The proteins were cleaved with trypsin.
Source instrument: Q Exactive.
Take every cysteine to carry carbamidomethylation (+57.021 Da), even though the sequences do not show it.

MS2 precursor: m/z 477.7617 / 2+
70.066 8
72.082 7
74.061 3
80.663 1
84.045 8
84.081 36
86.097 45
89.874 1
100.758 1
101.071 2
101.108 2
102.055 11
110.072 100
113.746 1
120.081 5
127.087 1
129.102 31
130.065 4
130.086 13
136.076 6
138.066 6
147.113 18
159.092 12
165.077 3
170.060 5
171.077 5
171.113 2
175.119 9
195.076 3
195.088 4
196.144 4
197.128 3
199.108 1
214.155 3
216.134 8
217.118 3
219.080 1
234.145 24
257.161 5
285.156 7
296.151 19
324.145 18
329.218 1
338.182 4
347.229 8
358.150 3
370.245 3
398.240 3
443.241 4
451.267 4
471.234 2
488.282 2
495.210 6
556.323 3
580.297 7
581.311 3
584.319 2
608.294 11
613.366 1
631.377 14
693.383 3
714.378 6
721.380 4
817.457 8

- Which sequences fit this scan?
  HWGGGILSK
Confidence: firm

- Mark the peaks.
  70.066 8 unassigned
72.082 7 unassigned
74.061 3 unassigned
80.663 1 unassigned
84.045 8 unassigned
84.081 36 imm K-NH3
86.097 45 imm L/I
89.874 1 unassigned
100.758 1 unassigned
101.071 2 unassigned
101.108 2 imm K
102.055 11 unassigned
110.072 100 imm H
113.746 1 unassigned
120.081 5 unassigned
127.087 1 unassigned
129.102 31 y1-H2O+
130.065 4 unassigned
130.086 13 y1-NH3+
136.076 6 unassigned
138.066 6 unassigned
147.113 18 y1+
159.092 12 imm W
165.077 3 unassigned
170.060 5 unassigned
171.077 5 unassigned
171.113 2 int GI
175.119 9 unassigned
195.076 3 unassigned
195.088 4 unassigned
196.144 4 unassigned
197.128 3 unassigned
199.108 1 unassigned
214.155 3 unassigned
216.134 8 y2-H2O+
217.118 3 y2-NH3+
219.080 1 unassigned
234.145 24 y2+
257.161 5 unassigned
285.156 7 int GGGI
296.151 19 a2+
324.145 18 b2+
329.218 1 y3-H2O+
338.182 4 unassigned
347.229 8 y3+
358.150 3 int WGGG
370.245 3 unassigned
398.240 3 unassigned
443.241 4 unassigned
451.267 4 unassigned
471.234 2 unassigned
488.282 2 unassigned
495.210 6 b5+
556.323 3 unassigned
580.297 7 a6+
581.311 3 unassigned
584.319 2 unassigned
608.294 11 b6+
613.366 1 y7-H2O+
631.377 14 y7+
693.383 3 a7+
714.378 6 unassigned
721.380 4 b7+
817.457 8 y8+

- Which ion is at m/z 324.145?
  Peak m/z 324.145 -> b2+: the first 2 residues (HW), charge 1+.

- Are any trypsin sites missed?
  Count: 0.

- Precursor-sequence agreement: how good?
  The theoretical m/z is 477.7614, which gives an error of +0.6 ppm.